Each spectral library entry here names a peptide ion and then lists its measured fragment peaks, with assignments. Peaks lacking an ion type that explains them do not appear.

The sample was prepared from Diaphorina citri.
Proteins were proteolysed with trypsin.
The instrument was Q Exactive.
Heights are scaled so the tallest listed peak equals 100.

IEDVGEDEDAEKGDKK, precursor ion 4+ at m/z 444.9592
129.10	100	y1-H2O
130.09	23	y1-NH3
147.11	31	y1
187.11	21	y3-NH3++
215.14	15	a2
243.13	21	b2
275.21	43	y2
302.10	9	int(GED)
358.16	50	b3
360.10	14	int(DED)
388.22	12	y7++
401.16	9	int(EDVG)
429.24	20	y4-H2O
447.26	20	y4
457.23	12	b4
558.77	10	y10-H2O++
567.77	23	y10++
575.35	18	y5
Match probability: 0.99

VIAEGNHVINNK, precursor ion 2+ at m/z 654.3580
102.06	6	E immonium
110.07	14	H immonium
129.10	44	y1-H2O
130.09	7	y1-NH3
147.11	10	y1
173.09	5	int(AE-CO)
185.13	7	int(IA)
185.16	100	a2
201.09	8	int(AE)
213.16	48	b2
261.16	14	y2
284.20	10	b3
358.17	7	y3-NH3
375.20	12	y3
488.28	8	y4
539.77	6	y10-NH3++
548.28	29	y10++
587.35	7	y5
604.82	14	y11++
721.36	13	b7
820.43	11	b8
1024.53	10	y9
1077.53	6	y10-H2O
1078.53	11	y10-NH3
1095.55	36	y10
Match probability: 0.99